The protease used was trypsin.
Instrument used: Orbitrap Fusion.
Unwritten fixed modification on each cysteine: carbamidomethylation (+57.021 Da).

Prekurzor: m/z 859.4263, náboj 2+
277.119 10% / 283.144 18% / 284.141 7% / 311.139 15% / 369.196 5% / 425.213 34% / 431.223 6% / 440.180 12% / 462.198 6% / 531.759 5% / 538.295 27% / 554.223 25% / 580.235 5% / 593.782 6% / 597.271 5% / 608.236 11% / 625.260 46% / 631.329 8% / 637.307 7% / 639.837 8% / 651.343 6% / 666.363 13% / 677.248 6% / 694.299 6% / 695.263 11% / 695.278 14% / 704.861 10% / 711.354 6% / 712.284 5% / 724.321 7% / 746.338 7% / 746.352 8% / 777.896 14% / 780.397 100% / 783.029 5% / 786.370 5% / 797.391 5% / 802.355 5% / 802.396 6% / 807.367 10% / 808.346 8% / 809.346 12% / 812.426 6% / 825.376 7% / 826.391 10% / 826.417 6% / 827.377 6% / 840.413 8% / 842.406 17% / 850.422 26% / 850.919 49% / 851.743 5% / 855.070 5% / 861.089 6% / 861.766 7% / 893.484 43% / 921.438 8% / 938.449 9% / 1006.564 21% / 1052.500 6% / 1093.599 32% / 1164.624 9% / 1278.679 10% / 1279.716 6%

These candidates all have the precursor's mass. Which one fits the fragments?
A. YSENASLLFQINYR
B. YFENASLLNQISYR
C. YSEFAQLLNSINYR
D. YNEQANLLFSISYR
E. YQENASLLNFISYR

B, i.e. YFENASLLNQISYR. Matching the b and y ions to the spectrum gives 1 for A, 19 for B, 1 for C, 3 for D and 3 for E.

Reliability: high
Interpreted peaks:
  425.213 y3
  538.295 y4
  666.363 y5
  780.397 y6
  893.484 y7
  1006.564 y8
  1093.599 y9
  1164.624 y10
  1278.679 y11
  639.837 y11^2
  777.896 y13^2
  311.139 b2
  440.180 b3
  554.223 b4
  625.260 b5
  712.284 b6
  825.376 b7
  938.449 b8
  1052.500 b9
  631.329 y11-NH3^2
  608.236 b5-NH3
  695.263 b6-NH3
  807.367 b7-H2O
  808.346 b7-NH3
  921.438 b8-NH3
  283.144 a2
  850.422 precursor-H2O^2
  850.919 precursor-NH3^2
  277.119 int. FE
  462.198 int. FENA